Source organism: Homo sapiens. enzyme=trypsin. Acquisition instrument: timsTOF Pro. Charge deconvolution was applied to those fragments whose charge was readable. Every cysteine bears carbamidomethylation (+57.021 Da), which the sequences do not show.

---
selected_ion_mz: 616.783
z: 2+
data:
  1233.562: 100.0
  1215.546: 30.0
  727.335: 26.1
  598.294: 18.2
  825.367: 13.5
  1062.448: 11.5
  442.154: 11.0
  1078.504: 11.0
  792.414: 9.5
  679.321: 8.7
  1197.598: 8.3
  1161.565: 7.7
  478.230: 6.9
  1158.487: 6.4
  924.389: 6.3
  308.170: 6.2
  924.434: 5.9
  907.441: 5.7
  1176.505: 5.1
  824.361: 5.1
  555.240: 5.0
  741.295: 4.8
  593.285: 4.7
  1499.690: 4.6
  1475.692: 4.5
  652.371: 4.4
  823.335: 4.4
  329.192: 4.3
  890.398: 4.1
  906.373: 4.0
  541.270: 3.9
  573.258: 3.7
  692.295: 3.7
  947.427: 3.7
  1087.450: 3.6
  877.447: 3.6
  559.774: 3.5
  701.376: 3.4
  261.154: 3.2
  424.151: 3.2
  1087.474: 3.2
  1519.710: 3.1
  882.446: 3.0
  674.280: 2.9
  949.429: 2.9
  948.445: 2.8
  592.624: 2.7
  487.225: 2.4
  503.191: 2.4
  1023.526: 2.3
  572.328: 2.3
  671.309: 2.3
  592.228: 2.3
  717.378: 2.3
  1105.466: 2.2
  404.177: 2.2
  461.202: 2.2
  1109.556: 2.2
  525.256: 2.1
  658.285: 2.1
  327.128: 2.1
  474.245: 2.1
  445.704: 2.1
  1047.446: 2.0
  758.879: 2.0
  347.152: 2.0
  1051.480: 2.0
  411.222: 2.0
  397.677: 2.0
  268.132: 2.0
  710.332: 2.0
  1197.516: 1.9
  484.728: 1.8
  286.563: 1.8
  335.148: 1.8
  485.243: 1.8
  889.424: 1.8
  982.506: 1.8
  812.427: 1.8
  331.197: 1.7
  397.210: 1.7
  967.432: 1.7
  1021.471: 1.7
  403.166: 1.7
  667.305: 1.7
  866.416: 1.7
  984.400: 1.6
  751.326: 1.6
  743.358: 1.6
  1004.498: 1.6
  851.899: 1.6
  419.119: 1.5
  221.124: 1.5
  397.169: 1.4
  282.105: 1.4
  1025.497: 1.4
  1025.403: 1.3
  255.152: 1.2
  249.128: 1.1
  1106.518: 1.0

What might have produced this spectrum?
GLDGYQ(deam)GPDGPR
Conf.: 99%

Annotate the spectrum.
727.335 y_7 | 598.294 y_6 | 1062.448 y_10 | 329.192 y_3 | 890.398 y_8 | 541.270 y_5 | 692.295 b_7 | 947.427 y_9 | 674.280 b_7-H2O | 445.704 y_8++ | 268.132 b_3-H2O